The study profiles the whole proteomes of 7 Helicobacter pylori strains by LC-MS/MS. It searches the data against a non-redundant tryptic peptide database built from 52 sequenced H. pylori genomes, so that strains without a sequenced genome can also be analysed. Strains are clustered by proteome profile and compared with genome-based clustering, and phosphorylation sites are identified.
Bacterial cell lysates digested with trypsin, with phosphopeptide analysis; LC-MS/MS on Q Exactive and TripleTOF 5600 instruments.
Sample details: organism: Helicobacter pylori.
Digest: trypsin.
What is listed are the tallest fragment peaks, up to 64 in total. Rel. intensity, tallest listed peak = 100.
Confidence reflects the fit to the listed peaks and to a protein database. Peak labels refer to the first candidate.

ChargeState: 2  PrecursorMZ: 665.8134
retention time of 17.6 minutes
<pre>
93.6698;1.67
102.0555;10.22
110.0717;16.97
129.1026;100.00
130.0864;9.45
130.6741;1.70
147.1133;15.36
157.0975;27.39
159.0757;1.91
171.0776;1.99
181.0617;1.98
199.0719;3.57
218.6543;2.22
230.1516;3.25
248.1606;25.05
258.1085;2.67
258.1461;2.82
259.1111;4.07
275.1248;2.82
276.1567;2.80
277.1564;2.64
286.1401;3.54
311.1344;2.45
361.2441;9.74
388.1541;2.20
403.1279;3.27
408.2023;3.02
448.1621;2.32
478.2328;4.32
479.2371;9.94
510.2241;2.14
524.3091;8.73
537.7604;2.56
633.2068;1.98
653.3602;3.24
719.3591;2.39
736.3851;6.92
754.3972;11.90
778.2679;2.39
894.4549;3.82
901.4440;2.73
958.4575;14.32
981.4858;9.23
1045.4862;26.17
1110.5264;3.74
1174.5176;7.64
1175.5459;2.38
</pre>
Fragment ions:
Imm-E 102.0555
a2 129.1026
y1-NH3 130.0864
y1 147.1133
b2 157.0975
y2-H2O 230.1516
y2 248.1606
a3 258.1461
internal YI 277.1564
b3 286.1401
y3 361.2441
y4 524.3091
y5 653.3602
y6-H2O 736.3851
y6 754.3972
y8-CH4SO 894.4549
y7 901.4440
y8 958.4575
y9-CH4SO 981.4858
y9 1045.4862
y10-CH4SO 1110.5264
y10 1174.5176
Leading candidate: GVESGM(ox)TEYITK, probability 0.99
Matched intensity: 78% | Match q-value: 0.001 | Species: Helicobacter pylori | Residues the ladder does not order: G1-V2